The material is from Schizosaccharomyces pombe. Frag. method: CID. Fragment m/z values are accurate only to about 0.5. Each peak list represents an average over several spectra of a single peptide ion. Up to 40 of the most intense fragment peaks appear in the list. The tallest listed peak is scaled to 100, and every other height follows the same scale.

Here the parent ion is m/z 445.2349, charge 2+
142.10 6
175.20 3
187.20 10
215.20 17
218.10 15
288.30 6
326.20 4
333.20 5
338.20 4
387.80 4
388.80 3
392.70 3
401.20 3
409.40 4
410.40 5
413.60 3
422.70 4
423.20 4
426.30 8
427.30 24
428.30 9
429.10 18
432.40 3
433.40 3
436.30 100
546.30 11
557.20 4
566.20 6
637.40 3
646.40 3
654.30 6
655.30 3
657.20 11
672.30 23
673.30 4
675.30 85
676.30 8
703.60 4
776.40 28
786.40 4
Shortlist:
1. ITENVDAK [confident, 99%]
PTMs: none | Chemical formula: C37H64N10O15 | Share of listed intensity explained: 69% | Bonds covered: 5 of 7 | Taxon: Schizosaccharomyces pombe
Matched peaks:
142.10 6 unknown
175.20 3 unknown
187.20 10 a2
215.20 17 b2
218.10 15 y2
288.30 6 unknown
326.20 4 b3-H2O
333.20 5 y3
338.20 4 y6++
387.80 4 unknown
388.80 3 unknown
392.70 3 unknown
401.20 3 unknown
409.40 4 unknown
410.40 5 unknown
413.60 3 unknown
422.70 4 unknown
423.20 4 unknown
426.30 8 unknown
427.30 24 unknown
428.30 9 unknown
429.10 18 unknown
432.40 3 unknown
433.40 3 unknown
436.30 100 precursor-H2O++
546.30 11 y5
557.20 4 b5
566.20 6 unknown
637.40 3 unknown
646.40 3 unknown
654.30 6 b6-H2O
655.30 3 unknown
657.20 11 unknown
672.30 23 b6
673.30 4 b6 iso1
675.30 85 y6
676.30 8 y6 iso1
703.60 4 unknown
776.40 28 y7
786.40 4 unknown